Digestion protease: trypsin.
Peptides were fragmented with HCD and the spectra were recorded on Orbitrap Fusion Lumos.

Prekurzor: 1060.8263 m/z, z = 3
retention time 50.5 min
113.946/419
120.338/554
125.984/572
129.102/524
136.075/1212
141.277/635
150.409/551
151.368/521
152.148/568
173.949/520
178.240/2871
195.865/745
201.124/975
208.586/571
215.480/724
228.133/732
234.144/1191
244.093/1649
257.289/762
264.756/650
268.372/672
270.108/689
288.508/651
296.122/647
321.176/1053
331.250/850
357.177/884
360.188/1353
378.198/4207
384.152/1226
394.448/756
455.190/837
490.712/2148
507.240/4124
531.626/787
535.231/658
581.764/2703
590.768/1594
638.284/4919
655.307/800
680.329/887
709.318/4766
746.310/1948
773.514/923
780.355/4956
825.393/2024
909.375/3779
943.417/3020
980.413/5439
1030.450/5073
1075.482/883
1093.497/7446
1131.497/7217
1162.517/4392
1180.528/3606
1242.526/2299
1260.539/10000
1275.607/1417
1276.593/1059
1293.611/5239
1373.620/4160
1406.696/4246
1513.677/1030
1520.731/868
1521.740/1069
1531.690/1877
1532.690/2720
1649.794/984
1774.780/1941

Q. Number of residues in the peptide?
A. 30 residues.

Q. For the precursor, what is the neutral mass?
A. The expression (m/z − 1.00728) × 3 evaluates to 3179.457 Da.

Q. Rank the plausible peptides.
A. KGSSPEC(+57.02)YAISLLNEGTIETSYAAMEGSSK, 99%

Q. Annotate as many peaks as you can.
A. 1260.54 [y12], 1093.50 [b10], 1131.50 [y11], 980.41 [b9], 1293.61 [b12], 1030.45 [y10], 780.36 [y8], 638.28 [y6], 709.32 [y7], 1162.52 [b11-H2O], 1406.70 [b13], 378.20 [y4], 1373.62 [y13], 507.24 [y5], 909.38 [b8], 1180.53 [b11], 943.42 [y9], 1532.69 [y15 isotope], 581.76 [b11-H2O²⁺], 1242.53 [y12-H2O], 490.71 [b9²⁺], 825.39 [b15²⁺], 746.31 [b7], 1774.78 [y17], 1531.69 [y15], 244.09 [int NE], 590.77 [b11²⁺], 1275.61 [b12-H2O], 360.19 [b4], 136.08 [immonium Y], 234.14 [y2], 1521.74 [b14 isotope], 1276.59 [b12-NH3], 321.18 [y3], 1513.68 [y15-H2O], 1649.79 [b15], 201.12 [int IS], 357.18 [int LNE], 1075.48 [b10-H2O], 1520.73 [b14], 455.19 [b8²⁺], 228.13 [int LN], 129.10 [y1-H2O]

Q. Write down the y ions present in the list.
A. y2, y3, y4, y5, y6, y7, y8, y9, y10, y11, y12, y13, y15 and y17.

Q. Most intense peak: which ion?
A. Identity of m/z 1260.539: y12 - the last 12 residues (ETSYAAMEGSSK), charge 1+.